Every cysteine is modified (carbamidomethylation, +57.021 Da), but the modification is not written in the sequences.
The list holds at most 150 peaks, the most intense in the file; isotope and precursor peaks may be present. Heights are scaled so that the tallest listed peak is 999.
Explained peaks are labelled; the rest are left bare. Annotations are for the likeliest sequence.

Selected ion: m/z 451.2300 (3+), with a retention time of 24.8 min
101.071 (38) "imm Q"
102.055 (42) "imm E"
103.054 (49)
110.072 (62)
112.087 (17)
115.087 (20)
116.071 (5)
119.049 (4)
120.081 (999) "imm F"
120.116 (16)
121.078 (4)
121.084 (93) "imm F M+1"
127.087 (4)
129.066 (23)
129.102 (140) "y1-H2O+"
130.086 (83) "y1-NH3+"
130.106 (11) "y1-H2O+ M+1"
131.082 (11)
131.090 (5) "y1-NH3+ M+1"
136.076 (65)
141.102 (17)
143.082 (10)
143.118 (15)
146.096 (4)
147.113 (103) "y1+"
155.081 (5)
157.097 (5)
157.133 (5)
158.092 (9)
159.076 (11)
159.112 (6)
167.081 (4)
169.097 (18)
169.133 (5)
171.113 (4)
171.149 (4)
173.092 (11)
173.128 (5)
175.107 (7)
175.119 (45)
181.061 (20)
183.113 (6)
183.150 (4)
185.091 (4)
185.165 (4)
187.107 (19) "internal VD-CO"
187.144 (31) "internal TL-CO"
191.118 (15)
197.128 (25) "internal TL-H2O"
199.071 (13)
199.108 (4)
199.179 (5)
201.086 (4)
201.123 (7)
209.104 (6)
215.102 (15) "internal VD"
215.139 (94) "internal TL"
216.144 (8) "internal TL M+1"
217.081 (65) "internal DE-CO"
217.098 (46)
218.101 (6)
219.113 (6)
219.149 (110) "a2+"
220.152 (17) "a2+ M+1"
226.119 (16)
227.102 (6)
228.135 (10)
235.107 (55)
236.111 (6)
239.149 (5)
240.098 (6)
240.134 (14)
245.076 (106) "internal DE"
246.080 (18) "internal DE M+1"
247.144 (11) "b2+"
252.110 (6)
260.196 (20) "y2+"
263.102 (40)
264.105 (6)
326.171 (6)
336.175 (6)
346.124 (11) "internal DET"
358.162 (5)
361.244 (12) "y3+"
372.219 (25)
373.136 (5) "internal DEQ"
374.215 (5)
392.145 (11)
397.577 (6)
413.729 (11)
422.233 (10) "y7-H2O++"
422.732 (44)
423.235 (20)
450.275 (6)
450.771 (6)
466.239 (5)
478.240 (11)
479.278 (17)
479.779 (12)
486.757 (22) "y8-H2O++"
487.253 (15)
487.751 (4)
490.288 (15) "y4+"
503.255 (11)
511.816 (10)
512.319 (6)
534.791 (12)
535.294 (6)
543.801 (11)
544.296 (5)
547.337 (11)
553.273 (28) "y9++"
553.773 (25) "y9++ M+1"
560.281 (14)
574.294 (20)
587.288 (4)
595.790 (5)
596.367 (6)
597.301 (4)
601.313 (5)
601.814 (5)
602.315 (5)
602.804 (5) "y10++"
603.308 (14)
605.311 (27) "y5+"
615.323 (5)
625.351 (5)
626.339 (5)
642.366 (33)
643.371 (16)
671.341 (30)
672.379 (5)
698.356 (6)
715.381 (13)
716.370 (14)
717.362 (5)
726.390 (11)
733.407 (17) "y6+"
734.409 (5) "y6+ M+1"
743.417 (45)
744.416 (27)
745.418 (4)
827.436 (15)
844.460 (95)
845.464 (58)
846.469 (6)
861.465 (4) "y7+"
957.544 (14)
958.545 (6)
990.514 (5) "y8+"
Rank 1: FVDEQKDETLK
Reliability: almost certain
Lower-ranked matches: n/a
Molecular formula: C59H94N14O22
Error: +1.1 ppm
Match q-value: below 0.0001
Protein match: PCI domain-containing protein (PANT1444_LOCUS13796, A0A7S0EX62)
Organism: Phaeocystis antarctica
Observed mass: 1350.668 Da
Order taken from the database: none

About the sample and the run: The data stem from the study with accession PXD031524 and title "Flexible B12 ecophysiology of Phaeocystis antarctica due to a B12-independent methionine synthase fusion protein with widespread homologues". Taxon: Phaeocystis antarctica. The digesting enzyme was trypsin. Acquired on Q Exactive.